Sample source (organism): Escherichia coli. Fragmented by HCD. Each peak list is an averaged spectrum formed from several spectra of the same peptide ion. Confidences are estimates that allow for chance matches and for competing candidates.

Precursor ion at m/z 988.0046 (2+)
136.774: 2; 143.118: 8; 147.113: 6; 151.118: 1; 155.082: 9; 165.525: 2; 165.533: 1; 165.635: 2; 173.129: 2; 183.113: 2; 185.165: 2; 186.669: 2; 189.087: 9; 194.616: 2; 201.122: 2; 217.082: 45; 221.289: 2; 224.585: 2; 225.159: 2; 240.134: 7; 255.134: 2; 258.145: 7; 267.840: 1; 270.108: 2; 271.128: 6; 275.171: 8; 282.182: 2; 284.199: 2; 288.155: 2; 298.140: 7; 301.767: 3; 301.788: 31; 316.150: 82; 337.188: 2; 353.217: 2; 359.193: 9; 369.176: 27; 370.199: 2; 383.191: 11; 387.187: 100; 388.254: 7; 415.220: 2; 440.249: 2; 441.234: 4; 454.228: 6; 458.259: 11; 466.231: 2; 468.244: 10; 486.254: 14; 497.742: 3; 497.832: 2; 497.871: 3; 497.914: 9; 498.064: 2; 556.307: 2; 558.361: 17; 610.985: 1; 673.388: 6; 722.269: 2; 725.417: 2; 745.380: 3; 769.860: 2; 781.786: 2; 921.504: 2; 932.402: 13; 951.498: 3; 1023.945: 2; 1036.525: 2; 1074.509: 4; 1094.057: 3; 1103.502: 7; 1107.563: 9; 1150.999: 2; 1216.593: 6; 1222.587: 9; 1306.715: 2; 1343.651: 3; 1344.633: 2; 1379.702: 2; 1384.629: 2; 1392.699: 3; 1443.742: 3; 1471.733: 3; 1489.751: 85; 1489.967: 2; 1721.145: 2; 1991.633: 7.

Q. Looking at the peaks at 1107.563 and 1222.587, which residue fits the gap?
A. The match is aspartate (D): gap 115.024, residue mass 115.027.

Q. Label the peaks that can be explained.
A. y1 +K at 147.11, y2 +Q at 275.17, y3 +I at 388.25, y5 +GI at 558.36, y6 +D at 673.39, y8 +TF at 921.50, y9 +S[Formyl] at 1036.53, y10 +A at 1107.56, y11 +D at 1222.59, y13 +GI at 1392.70, y14 +P at 1489.75, y14^2 at 745.38, b2 +SE at 217.08, b3 +V at 316.15, b4 +A at 387.19, b5 +V at 486.25, y2-17 at 258.15, y14-18 at 1471.73, b3-18 at 298.14, b4-18 at 369.18, b5-18 at 468.24, a2 at 189.09, a3 at 288.16, a4 at 359.19, a5 at 458.26, internal PG at 155.08, internal GII at 284.20, internal PGID at 383.19, internal PGIDA at 454.23

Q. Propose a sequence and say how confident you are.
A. SEVAVPGIDAS[Formyl]TFDGIIQK 0.95